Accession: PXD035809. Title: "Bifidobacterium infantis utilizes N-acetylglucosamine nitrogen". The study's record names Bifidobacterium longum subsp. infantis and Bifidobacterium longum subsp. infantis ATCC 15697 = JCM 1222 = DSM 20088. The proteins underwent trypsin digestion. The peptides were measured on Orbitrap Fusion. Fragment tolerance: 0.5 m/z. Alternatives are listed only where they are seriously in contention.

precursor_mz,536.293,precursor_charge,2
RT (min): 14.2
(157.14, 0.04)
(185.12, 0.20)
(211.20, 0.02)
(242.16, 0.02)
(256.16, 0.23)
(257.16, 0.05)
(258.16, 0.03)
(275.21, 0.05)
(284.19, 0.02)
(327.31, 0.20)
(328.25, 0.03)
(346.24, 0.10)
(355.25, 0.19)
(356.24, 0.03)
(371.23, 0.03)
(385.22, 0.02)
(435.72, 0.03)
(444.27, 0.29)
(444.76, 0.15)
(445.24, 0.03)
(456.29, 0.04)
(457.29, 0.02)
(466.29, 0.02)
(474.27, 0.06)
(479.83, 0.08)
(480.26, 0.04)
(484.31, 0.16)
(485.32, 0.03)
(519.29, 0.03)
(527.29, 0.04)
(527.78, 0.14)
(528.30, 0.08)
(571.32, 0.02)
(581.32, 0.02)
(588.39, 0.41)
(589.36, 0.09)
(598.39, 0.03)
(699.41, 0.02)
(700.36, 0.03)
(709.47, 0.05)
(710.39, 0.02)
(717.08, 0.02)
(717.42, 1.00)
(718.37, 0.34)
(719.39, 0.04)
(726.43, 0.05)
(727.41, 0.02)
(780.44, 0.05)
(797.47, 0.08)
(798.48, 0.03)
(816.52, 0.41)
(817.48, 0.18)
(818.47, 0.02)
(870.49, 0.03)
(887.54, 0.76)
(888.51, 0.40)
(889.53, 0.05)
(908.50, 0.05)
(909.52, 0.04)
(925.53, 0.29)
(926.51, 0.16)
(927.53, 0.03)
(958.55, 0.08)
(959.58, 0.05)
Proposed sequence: IAAVENQAQK
Confidence: very high, 99%
Matched intensity: 86%
Neutral mass: 1070.571 Da
Peaks accounted for: {"a2": 157.14, "b2": 185.12, "b3": 256.16, "y2": 275.21, "a4": 327.31, "y3": 346.24, "b4": 355.25, "b4 13C": 356.24, "y8 2+": 444.27, "b5-H2O": 466.29, "y4": 474.27, "y9 2+": 479.83, "b5": 484.31, "b5 13C": 485.32, "precursor-H2O 2+": 527.29, "y5-NH3": 571.32, "b6-NH3": 581.32, "y5": 588.39, "y5 13C": 589.36, "b6": 598.39, "y6-H2O": 699.41, "y6-NH3": 700.36, "b7-NH3": 709.47, "b7-NH3 13C": 710.39, "y6": 717.42, "y6 13C": 718.37, "b7": 726.43, "b7 13C": 727.41, "b8-NH3": 780.44, "b8": 797.47, "y7": 816.52, "y7 13C": 817.48, "y8-NH3": 870.49, "y8": 887.54, "y8 13C": 888.51, "b9-NH3": 908.50, "b9": 925.53, "b9 13C": 926.51, "y9": 958.55, "y9 13C": 959.58}